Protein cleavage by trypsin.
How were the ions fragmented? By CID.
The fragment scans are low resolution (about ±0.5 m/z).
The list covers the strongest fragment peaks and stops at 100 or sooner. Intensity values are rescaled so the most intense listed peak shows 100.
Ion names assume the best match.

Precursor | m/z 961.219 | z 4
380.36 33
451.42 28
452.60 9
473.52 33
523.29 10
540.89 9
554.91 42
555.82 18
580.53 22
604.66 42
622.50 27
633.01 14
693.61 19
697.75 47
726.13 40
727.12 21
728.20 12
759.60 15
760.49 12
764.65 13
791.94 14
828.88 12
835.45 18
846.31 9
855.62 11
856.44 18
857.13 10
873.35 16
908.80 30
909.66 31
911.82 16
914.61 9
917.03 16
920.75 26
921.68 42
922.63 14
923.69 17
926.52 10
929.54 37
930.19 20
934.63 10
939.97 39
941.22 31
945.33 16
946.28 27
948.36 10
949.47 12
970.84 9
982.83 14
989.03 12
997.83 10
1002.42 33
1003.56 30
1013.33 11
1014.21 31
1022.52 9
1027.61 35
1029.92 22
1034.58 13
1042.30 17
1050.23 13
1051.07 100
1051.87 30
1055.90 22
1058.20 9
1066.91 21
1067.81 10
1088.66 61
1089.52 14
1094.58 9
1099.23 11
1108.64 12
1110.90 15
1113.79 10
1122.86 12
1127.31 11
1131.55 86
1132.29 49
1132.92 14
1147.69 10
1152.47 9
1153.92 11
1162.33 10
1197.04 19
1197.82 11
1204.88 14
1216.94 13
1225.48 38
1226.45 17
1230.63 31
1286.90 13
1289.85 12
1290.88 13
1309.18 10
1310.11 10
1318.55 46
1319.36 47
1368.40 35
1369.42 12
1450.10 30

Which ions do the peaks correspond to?
m/z 451.42: y1
m/z 580.53: y2
m/z 693.61: y3
m/z 764.65: y4
m/z 835.45: y5
m/z 1002.42: y15++
m/z 1225.48: y19++
m/z 1289.85: y20++
m/z 1318.55: y21++
m/z 523.29: b2
m/z 622.50: b3
m/z 759.60: b4
m/z 380.36: b4++
m/z 473.52: b5++
m/z 1108.64: b6
m/z 554.91: b6++
m/z 604.66: b7++
m/z 633.01: b8++
m/z 697.75: b9++
m/z 726.13: b10++
m/z 1230.63: b19++
m/z 939.97: b14-H2O++
m/z 452.60: y1 13C

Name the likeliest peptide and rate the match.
{"(+304.21)-AFVHWYVGEGMEEGEFSEAREDM(+15.99)AALEK(+304.21)": 0.99}

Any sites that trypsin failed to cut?
1 (after R20).